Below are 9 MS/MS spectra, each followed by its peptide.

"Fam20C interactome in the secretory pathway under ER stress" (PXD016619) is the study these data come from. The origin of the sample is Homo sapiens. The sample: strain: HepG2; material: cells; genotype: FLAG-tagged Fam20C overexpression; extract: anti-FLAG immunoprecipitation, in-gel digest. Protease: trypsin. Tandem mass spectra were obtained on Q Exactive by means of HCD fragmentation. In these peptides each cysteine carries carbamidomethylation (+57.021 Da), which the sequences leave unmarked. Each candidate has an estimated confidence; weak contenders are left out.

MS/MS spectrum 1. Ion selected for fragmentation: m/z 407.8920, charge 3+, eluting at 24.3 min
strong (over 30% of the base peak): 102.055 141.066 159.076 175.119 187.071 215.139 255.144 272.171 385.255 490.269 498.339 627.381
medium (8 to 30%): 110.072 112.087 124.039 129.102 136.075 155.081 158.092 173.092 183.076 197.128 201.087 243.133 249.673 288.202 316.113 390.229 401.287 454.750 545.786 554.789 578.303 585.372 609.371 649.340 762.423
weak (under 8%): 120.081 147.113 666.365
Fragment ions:
m/z 175.12: y1 +R
m/z 666.37: y5
m/z 390.23: y6(2+) +I
m/z 454.75: y7(2+) +E
m/z 490.27: y8(2+) +A
m/z 554.79: y9(2+) +E
m/z 243.13: b2 +LE
m/z 158.09: y1-NH3
m/z 578.30: y4-NH3
m/z 649.34: y5-NH3
m/z 762.42: y6-NH3
m/z 545.79: y9-H2O(2+)
m/z 215.14: a2
m/z 102.06: immonium E
m/z 112.09: immonium R-NH3
m/z 136.08: immonium Y
Suggested sequence: LEAEIATYRR, probability 99%
Protein: Keratin, type I cytoskeletal 18 (KRT18, P05783)
Residues: 373-382

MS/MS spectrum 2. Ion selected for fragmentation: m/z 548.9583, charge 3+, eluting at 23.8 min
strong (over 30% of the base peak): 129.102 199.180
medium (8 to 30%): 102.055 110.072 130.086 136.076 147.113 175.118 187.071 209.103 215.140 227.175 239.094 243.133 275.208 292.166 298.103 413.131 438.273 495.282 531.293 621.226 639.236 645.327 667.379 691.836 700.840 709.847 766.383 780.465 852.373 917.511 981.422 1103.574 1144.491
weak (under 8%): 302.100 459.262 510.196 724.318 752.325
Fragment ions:
m/z 147.11: y1 +K
m/z 275.21: y2 +K
m/z 438.27: y3 +Y
m/z 667.38: y5 +TQ
m/z 780.47: y6 +L
m/z 917.51: y7 +H
m/z 459.26: y7(2+)
m/z 1103.57: y9 +DA
m/z 645.33: y11(2+) +GE
m/z 709.85: y12(2+) +E
m/z 766.38: y13(2+) +L
m/z 227.18: b2 +LL
m/z 129.10: y1-H2O
m/z 130.09: y1-NH3
m/z 700.84: y12-H2O(2+)
m/z 199.18: a2
m/z 187.07: internal-EG
m/z 209.10: internal-AH
m/z 215.14: internal-LT
m/z 243.13: internal-LE
m/z 292.17: internal-YK
m/z 302.10: internal-GED
m/z 102.06: immonium E
m/z 110.07: immonium H
m/z 136.08: immonium Y
Suggested sequence: LLEGEDAHLTQYKK, probability 99%
Protein: Keratin, type I cytoskeletal 17 (KRT17, Q04695)
Residues: 387-400

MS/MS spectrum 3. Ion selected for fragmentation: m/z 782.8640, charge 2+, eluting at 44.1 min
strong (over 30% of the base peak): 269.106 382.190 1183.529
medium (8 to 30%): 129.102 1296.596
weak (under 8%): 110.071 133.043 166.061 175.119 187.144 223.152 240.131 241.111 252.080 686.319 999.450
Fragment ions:
m/z 175.12: y1 +R
m/z 686.32: y5
m/z 999.45: y8 +PTD
m/z 1183.53: y10 +PS
m/z 1296.60: y11 +L
m/z 269.11: b2 +MH
m/z 382.19: b3 +L
m/z 241.11: a2
m/z 110.07: immonium H
Suggested sequence: MHLPSPTDSNFYR, probability 90%
Protein: Epidermal growth factor receptor (EGFR, P00533)
Residues: 987-999

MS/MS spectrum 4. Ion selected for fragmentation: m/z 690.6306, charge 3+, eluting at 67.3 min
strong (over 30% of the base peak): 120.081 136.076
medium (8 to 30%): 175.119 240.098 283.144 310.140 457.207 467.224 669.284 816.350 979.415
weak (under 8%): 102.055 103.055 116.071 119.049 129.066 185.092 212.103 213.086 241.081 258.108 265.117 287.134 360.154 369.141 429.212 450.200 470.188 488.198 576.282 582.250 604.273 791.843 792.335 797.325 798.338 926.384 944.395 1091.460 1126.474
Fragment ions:
m/z 175.12: y1 +R
m/z 467.22: y3 +YE
m/z 582.25: y4 +D
m/z 669.28: y5 +S
m/z 816.35: y6 +F
m/z 979.42: y7 +Y
m/z 1126.47: y8 +F
m/z 791.84: y12(2+)
m/z 258.11: b2 +EQ
m/z 488.20: b4 +ET
m/z 797.33: b7 +PPD
m/z 944.40: b8 +F
m/z 1091.46: b9 +F
m/z 287.13: y2-NH3
m/z 450.20: y3-NH3
m/z 798.34: y6-H2O
m/z 240.10: b2-H2O
m/z 241.08: b2-NH3
m/z 369.14: b3-H2O
m/z 470.19: b4-H2O
m/z 926.38: b8-H2O
m/z 102.06: a1
m/z 185.09: internal-PD-CO
m/z 213.09: internal-PD
m/z 310.14: internal-PPD
m/z 360.15: internal-PDF
m/z 457.21: internal-PPDF
m/z 604.27: internal-PPDFF
m/z 120.08: immonium F
m/z 136.08: immonium Y
Suggested sequence: EQETPPDFFYFSDYER, probability 99%
Protein: Extracellular serine/threonine protein kinase FAM20C (FAM20C, Q8IXL6)
Residues: 292-307

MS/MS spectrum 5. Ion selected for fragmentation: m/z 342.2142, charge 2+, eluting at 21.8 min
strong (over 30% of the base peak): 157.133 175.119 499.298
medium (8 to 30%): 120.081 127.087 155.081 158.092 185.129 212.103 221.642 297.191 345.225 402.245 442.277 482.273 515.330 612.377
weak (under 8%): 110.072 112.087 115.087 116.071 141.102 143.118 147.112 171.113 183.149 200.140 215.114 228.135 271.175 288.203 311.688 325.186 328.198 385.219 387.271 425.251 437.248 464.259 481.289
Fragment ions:
m/z 175.12: y1 +R
m/z 288.20: y2 +L
m/z 345.23: y3 +G
m/z 442.28: y4 +P
m/z 221.64: y4(2+)
m/z 499.30: y5 +G
m/z 612.38: y6 +L
m/z 185.13: b2 +AL
m/z 158.09: y1-NH3
m/z 271.18: y2-NH3
m/z 328.20: y3-NH3
m/z 425.25: y4-NH3
m/z 482.27: y5-NH3
m/z 157.13: a2
m/z 127.09: internal-GP-CO
m/z 143.12: internal-LG-CO
m/z 155.08: internal-GP
m/z 171.11: internal-LG
m/z 212.10: internal-GPG
m/z 325.19: internal-LGPG
m/z 112.09: immonium R-NH3
Suggested sequence: ALGPGLR, probability 99%

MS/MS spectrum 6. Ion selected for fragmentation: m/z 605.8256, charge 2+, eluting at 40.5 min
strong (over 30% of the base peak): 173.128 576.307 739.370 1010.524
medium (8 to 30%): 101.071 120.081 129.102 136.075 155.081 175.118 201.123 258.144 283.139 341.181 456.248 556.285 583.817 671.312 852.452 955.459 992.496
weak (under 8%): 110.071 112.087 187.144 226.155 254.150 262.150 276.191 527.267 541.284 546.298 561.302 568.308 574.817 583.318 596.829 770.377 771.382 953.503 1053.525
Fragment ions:
m/z 175.12: y1 +R
m/z 262.15: y2 +S
m/z 576.31: y5 +SQV
m/z 739.37: y6 +Y
m/z 852.45: y7 +L
m/z 953.50: y8 +T
m/z 1010.52: y9 +G
m/z 201.12: b2 +SL
m/z 258.14: b3 +G
m/z 341.18: b4-H2O
m/z 173.13: a2
m/z 101.07: immonium Q
m/z 112.09: immonium R-NH3
m/z 136.08: immonium Y
Suggested sequence: SLGTLYSQVSR, probability 99%
Protein: AP-4 complex accessory subunit RUSC1 (RUSC1, Q9BVN2)
Residues: 575-585

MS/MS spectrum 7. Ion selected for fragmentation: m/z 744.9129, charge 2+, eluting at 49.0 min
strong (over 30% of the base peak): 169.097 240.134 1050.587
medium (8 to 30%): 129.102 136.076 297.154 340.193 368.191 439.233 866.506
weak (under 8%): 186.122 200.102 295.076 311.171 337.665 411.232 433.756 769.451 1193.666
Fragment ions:
m/z 769.45: y7
m/z 866.51: y8 +P
m/z 433.76: y8(2+)
m/z 1050.59: y10 +PS
m/z 200.10: b3 +AGA
m/z 297.15: b4 +P
m/z 368.19: b5 +A
m/z 340.19: a5
m/z 169.10: internal-AP
m/z 240.13: internal-APA
m/z 311.17: internal-APAA
Suggested sequence: AGAPAAPSPPALELAR, probability 90%
Protein: Xyloside xylosyltransferase 1 (XXYLT1, Q8NBI6)
Residues: 60-75

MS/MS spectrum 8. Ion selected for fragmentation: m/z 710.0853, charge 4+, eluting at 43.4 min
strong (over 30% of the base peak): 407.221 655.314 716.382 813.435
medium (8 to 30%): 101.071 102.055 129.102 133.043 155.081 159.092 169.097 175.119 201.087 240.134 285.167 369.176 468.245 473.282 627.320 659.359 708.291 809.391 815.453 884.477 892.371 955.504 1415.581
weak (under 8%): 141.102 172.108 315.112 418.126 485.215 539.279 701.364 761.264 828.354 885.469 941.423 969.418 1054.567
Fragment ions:
m/z 175.12: y1 +R
m/z 473.28: y4 +AQV
m/z 659.36: y5 +W
m/z 716.38: y6 +G
m/z 813.44: y7 +P
m/z 407.22: y7(2+)
m/z 884.48: y8 +A
m/z 955.50: y9 +A
m/z 1054.57: y10 +V
m/z 285.17: b3 +GAR
m/z 655.31: b7
m/z 809.39: b9 +PG
m/z 969.42: b10 +C
m/z 485.22: b10(2+)
m/z 1415.58: b14
m/z 708.29: b14(2+)
m/z 892.37: b18(2+)
m/z 101.07: a2
m/z 627.32: a7
m/z 941.42: a10
m/z 141.10: internal-PA-CO
m/z 155.08: internal-PG
m/z 169.10: internal-PA
m/z 201.09: internal-AE
m/z 240.13: internal-PAA
m/z 315.11: internal-PGC
m/z 369.18: internal-PAAE
m/z 468.25: internal-PAAEV
m/z 539.28: internal-PAAEVA
m/z 102.06: immonium E
m/z 133.04: immonium C(cam)
m/z 159.09: immonium W
Suggested sequence: GARPSGEPGCSCAQPAAEVAAPGWAQVR, probability 90%
Protein: Extracellular serine/threonine protein kinase FAM20C (FAM20C, Q8IXL6)
Residues: 37-64

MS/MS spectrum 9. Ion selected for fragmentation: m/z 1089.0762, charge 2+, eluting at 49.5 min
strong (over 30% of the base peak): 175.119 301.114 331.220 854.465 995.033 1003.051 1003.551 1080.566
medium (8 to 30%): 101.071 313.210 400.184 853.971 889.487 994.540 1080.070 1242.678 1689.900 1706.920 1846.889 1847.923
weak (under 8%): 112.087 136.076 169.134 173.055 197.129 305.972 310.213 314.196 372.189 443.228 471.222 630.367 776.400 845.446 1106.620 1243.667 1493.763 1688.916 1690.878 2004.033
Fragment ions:
m/z 175.12: y1 +R
m/z 331.22: y2 +R
m/z 630.37: y5 +ALD
m/z 1706.92: y14
m/z 853.97: y14(2+)
m/z 889.49: y15(2+) +A
m/z 1003.05: y17(2+) +QV
m/z 173.06: b2 +GD
m/z 301.11: b3 +Q
m/z 400.18: b4 +V
m/z 471.22: b5 +A
m/z 313.21: y2-H2O
m/z 314.20: y2-NH3
m/z 1688.92: y14-H2O
m/z 1689.90: y14-NH3
m/z 994.54: y17-NH3(2+)
m/z 372.19: a4
m/z 1080.07: precursor-H2O(2+)
m/z 1080.57: precursor-NH3(2+)
m/z 169.13: internal-PV-CO
m/z 197.13: internal-PV
m/z 310.21: internal-PVL
m/z 101.07: immonium Q
m/z 112.09: immonium R-NH3
m/z 136.08: immonium Y
m/z 995.03: y17-NH3(2+) 13C
m/z 1003.55: y17(2+) 13C
Suggested sequence: GDQVAPVLYQPHLEALDRR, probability 90%
Protein: Extracellular serine/threonine protein kinase FAM20C (FAM20C, Q8IXL6)
Residues: 531-549